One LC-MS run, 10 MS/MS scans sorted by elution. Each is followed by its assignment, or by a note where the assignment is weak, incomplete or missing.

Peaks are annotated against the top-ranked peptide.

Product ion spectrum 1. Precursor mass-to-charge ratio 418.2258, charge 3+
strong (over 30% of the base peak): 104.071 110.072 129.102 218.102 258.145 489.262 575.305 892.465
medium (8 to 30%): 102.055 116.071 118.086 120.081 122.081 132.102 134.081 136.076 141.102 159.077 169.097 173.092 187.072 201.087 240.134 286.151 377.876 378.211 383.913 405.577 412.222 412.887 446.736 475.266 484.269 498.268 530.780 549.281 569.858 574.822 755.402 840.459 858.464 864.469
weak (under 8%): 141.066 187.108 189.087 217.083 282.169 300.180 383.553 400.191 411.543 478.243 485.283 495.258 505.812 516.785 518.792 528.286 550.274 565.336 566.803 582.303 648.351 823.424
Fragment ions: no ion series assigned
Ranked matches: unassigned

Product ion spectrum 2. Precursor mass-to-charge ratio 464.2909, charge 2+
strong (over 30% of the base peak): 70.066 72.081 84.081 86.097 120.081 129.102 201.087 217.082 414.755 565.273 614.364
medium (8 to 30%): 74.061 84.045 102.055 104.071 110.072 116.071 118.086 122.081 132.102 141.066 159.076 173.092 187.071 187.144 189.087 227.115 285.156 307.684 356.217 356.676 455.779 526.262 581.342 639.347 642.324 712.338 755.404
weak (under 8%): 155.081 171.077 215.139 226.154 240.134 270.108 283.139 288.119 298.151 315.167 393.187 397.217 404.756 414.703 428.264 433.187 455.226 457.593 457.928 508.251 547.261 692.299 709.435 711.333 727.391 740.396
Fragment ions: no ion series assigned
Ranked matches: unidentified

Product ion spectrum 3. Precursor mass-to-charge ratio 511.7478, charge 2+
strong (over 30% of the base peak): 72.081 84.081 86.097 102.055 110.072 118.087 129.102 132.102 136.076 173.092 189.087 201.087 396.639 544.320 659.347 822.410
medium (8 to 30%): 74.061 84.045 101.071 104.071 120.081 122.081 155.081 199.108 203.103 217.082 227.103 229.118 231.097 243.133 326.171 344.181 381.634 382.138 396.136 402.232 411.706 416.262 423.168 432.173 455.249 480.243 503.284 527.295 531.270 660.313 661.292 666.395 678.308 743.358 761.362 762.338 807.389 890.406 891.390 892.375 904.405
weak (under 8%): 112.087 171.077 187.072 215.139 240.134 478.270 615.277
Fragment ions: y1 (132.10) | y3 (416.26) | y4 (544.32) | y5 (659.35) | y6 (822.41) | y6(2+) (411.71) | b2 (201.09) | b7 (891.39) | y2-17 (243.13) | y4-17 (527.30) | a2 (173.09) | Imm-E-18 (84.05) | Imm-L/I (86.10) | Imm-Q (101.07) | Imm-E (102.06) | Imm-R-17 (112.09) | Imm-Y (136.08)
Ranked matches:
* AEYDQRQL - 95%
Mods: none; Precursor error: -1.8 ppm; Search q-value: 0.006; Residues the ladder does not order: A1-E2, R6-Q7

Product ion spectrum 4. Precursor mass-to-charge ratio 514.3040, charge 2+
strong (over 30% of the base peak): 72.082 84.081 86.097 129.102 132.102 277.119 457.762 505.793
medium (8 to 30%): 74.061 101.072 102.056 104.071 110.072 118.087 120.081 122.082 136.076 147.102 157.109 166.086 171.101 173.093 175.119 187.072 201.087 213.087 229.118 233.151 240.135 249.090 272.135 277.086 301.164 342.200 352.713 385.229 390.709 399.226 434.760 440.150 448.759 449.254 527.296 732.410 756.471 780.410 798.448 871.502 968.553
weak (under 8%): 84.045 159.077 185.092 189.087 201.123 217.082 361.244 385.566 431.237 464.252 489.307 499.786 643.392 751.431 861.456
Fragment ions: y1 (132.10) | y6 (643.39) | y7 (756.47) | y8 (871.50) | b2 (272.14) | b5 (527.30) | b6(2+) (342.20) | b7(2+) (399.23) | b8(2+) (448.76) | b7-17 (780.41) | b7-17(2+) (390.71) | precursor-17(2+) (505.79) | Imm-V (72.08) | Imm-L/I (86.10)
Ranked matches:
* RDLAARNVL - 70%
* RDIAARNVL - 25%
I/L variants: identical fragment masses.

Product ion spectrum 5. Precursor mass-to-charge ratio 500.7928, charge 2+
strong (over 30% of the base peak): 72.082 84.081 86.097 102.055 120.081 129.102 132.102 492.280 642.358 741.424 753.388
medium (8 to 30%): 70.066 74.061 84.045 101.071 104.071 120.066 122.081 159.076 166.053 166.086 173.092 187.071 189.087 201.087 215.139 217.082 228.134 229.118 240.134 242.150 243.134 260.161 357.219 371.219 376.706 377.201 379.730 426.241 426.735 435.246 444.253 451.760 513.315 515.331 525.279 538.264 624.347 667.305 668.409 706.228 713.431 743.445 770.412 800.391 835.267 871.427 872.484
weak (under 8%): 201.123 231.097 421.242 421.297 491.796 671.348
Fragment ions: y1 (132.10) | y2 (260.16) | y4 (515.33) | y6 (743.45) | y7 (872.48) | b5 (642.36) | b6 (741.42) | b6(2+) (371.22) | b7(2+) (435.25) | y2-18 (242.15) | y2-17 (243.13) | b2-18 (240.13) | b5-18 (624.35) | b7-18(2+) (426.24) | b7-17(2+) (426.74) | a6 (713.43) | precursor-17(2+) (492.28) | int DL-28 (201.12) | int VQ (228.13) | int DL (229.12) | Imm-V (72.08) | Imm-E-18 (84.05) | Imm-K-17 (84.08) | Imm-L/I (86.10) | Imm-Q (101.07) | Imm-E (102.06)
Ranked matches:
* KEDLRVQL - 95%
Mods: none; Precursor error: -0.2 ppm; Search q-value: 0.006; Residues the ladder does not order: D3-L4

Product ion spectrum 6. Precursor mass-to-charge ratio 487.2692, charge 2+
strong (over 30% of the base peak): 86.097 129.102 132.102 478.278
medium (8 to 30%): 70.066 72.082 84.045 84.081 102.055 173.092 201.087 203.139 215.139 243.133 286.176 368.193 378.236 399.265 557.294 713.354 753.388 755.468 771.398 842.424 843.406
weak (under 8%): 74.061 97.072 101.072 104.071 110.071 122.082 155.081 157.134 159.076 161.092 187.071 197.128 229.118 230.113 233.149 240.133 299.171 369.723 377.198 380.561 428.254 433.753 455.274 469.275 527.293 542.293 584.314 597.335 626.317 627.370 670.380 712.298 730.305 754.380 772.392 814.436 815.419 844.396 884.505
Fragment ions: y1 (132.10) | y2 (203.14) | b5 (542.29) | b7 (771.40) | b2-18 (240.13) | b6-17 (626.32) | b7-18 (753.39) | b7-17 (754.38) | b7-18(2+) (377.20) | Imm-T (74.06) | Imm-E-18 (84.05) | Imm-K-17 (84.08) | Imm-L/I (86.10) | Imm-Q (101.07) | Imm-E (102.06)
Ranked matches:
* KENGITQAL - 80%

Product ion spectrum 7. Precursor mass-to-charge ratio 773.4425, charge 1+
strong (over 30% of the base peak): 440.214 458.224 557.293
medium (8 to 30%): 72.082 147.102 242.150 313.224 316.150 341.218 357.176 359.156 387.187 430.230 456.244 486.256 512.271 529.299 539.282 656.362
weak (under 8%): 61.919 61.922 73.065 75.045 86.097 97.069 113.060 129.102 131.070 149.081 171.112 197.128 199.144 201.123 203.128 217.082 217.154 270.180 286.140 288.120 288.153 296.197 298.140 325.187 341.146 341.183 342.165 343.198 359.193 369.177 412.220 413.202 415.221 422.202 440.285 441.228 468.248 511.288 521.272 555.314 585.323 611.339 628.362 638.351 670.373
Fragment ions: y2 (217.15) | b2 (217.08) | b3 (316.15) | b4 (387.19) | b5 (458.22) | b6 (557.29) | b7 (656.36) | y2-18 (199.14) | b4-18 (369.18) | b5-18 (440.21) | b6-18 (539.28) | b7-18 (638.35) | a3 (288.15) | a4 (359.19) | a5 (430.23) | a6 (529.30) | a7 (628.36) | int VA (171.11) | int VAA (242.15) | int AVV (270.18) | int DVA (286.14) | int VAAV (341.22) | int DVAA (357.18) | Imm-V (72.08)
Ranked matches:
* TDVAAVVV - 95%
Mods: none; Precursor error: +2.8 ppm; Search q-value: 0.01; Residues the ladder does not order: T1-D2

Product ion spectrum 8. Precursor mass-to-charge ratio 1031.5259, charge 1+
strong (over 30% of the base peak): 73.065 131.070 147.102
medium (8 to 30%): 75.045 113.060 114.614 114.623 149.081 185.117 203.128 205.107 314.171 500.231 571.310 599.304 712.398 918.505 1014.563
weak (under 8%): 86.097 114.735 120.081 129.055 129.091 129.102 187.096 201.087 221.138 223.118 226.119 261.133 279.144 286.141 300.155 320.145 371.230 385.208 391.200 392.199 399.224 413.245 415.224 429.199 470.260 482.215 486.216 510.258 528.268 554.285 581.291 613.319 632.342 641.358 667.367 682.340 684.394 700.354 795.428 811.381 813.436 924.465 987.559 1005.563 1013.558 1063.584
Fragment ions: y3 (320.15) | b2 (201.09) | b3 (314.17) | b4 (385.21) | b5 (500.23) | b6 (599.30) | b8 (813.44) | y7-18 (700.35) | b6-18 (581.29) | b8-18 (795.43) | b9-18 (924.47) | a6 (571.31) | Imm-L/I (86.10)
Ranked matches:
* AELADVLTEA - 95%
Mods: none; Precursor error: +0.4 ppm; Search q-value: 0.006; Residues the ladder does not order: A1-E2, E9-A10

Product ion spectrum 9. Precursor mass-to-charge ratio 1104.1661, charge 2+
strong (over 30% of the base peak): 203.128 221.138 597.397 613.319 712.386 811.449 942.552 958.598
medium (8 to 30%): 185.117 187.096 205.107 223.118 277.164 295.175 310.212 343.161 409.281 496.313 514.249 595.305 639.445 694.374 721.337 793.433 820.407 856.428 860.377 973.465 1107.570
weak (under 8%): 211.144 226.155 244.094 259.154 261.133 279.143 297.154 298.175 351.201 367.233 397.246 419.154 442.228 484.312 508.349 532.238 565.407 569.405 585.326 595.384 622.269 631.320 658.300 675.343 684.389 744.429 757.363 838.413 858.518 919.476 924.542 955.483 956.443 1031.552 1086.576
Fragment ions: no ion series assigned
Ranked matches: no peptide assigned

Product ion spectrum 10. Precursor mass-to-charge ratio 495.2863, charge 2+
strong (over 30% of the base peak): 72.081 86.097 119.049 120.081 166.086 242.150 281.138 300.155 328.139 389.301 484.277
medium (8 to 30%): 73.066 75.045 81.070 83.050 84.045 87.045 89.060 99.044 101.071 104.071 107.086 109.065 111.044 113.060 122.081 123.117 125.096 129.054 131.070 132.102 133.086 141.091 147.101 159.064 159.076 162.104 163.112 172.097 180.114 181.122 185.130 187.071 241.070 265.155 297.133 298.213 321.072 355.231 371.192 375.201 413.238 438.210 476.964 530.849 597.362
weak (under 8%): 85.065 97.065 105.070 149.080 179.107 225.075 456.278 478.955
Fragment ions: y1 (166.09) | y2 (265.16) | b2 (187.07) | b3 (300.16) | b4 (371.19) | b5 (484.28) | b6 (597.36) | y3-18 (375.20) | a2 (159.08) | int LAL (298.21) | int LLQ (355.23) | int DLAL (413.24) | Imm-V (72.08) | Imm-Q-17 (84.05) | Imm-L/I (86.10) | Imm-Q (101.07) | Imm-F (120.08)
Ranked matches:
* ADLALLQVF - 98%
Mods: none; Precursor error: -1.3 ppm; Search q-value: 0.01; Residues the ladder does not order: A1-D2

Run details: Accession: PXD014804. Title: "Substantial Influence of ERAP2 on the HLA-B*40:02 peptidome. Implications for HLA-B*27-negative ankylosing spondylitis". The sample was obtained from Homo sapiens. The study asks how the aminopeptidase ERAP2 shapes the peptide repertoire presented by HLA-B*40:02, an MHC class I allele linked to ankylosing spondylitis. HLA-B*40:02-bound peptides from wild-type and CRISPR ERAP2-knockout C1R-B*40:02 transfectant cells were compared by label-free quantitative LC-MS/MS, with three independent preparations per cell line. Sample conditions: strain: HMy2.C1R transfected with HLA-B*40:02; material: B lymphoblastoid cells; extract: HLA class I-bound peptides (W6/32 immunoaffinity, acid elution). The experiment did not involve protease digestion of the sample. MS/MS on Q Exactive, fragmentation by HCD.